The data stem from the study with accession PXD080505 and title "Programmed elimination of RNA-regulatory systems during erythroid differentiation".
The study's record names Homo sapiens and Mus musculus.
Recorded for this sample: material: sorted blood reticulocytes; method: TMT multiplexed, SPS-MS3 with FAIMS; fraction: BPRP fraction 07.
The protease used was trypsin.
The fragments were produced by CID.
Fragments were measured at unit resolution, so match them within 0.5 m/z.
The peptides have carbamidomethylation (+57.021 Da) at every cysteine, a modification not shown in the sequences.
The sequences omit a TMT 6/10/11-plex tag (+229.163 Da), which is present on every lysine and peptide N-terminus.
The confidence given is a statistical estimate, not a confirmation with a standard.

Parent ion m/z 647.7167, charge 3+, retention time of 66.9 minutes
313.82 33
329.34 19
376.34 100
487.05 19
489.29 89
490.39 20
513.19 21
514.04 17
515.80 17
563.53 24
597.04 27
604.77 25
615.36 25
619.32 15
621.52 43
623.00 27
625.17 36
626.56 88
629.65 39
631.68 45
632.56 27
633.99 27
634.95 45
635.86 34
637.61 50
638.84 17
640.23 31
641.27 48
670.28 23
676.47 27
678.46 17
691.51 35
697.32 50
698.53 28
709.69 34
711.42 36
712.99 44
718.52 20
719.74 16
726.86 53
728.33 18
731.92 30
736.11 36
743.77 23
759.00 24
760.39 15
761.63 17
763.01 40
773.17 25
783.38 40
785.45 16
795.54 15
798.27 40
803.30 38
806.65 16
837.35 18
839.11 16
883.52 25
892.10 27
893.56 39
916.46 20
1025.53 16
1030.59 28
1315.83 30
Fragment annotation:
  313.82 y3(2+)
  329.34 b1
  376.34 y1
  487.05 b8(2+)
  489.29 y2
  490.39 y2 isotope
  513.19 y8(2+)
  515.80 b9(2+)
  563.53 b10-H2O(2+)
  623.00 b11(2+)
  626.56 y3
  670.28 y12(2+)
  697.32 y4
  726.86 b13(2+)
  728.33 b5-H2O
  783.38 b14(2+)
  785.45 b6-H2O
  798.27 y5
  803.30 b6
  916.46 b7
  1025.53 y8
  1030.59 b9
  1315.83 b12
Shortlist:
* VICGSGLGGLTAHLK | firm
PTMs: only the fixed ones
Calculated mass: 1940.1283 Da
Precursor error: -0.0 ppm
Bonds covered: 11 of 14
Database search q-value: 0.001
Precursor neutral mass: 1940.128 Da
Specificity: one end was not made by the enzyme
Order taken from the database: I2-C3, G4-G6